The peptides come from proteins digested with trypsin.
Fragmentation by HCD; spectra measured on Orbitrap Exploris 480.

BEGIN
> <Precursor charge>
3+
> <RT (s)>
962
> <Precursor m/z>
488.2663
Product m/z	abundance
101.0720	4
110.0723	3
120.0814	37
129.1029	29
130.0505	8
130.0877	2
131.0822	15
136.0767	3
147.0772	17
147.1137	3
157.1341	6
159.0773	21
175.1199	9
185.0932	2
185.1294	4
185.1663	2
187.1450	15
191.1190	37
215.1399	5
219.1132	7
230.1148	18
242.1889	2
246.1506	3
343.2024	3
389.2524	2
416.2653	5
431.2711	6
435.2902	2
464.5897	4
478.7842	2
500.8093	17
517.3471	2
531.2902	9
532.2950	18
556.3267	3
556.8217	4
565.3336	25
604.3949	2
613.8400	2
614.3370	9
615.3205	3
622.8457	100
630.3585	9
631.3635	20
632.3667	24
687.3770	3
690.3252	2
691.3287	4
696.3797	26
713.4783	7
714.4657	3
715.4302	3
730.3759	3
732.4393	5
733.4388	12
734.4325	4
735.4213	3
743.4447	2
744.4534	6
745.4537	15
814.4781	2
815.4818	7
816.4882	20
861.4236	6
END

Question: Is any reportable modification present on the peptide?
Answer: No, there is none to report.

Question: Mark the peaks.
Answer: y(1) 175.1199, y(3) 389.2524, y(4) 517.3471, y(7)²⁺ 435.2902, y(8)²⁺ 500.8093, y(9)²⁺ 565.3336, y(10)²⁺ 622.8457, y(11)²⁺ 696.3797, y(11)³⁺ 464.5897, b(2) 219.1132, y(9)-H2O²⁺ 556.3267, y(9)-NH3²⁺ 556.8217, y(10)-H2O²⁺ 613.8400, y(10)-NH3²⁺ 614.3370, y(11)-H2O²⁺ 687.3770, a(2) 191.1190, IT-CO internal 187.1450, IT internal 215.1399, KI internal 242.1889, immonium F 120.0814

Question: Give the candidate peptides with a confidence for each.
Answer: {"AFDEMRPVKITR": "very strong, 99%"}
Probably mixed in: SAALVDIQR, 2+, precursor 486.78. Ions: b(2) 159.0773, b(3) 230.1148, y(3) 416.2653, y(4) 531.2902, y(5) 630.3585, y(6) 743.4447, y(7) 814.4781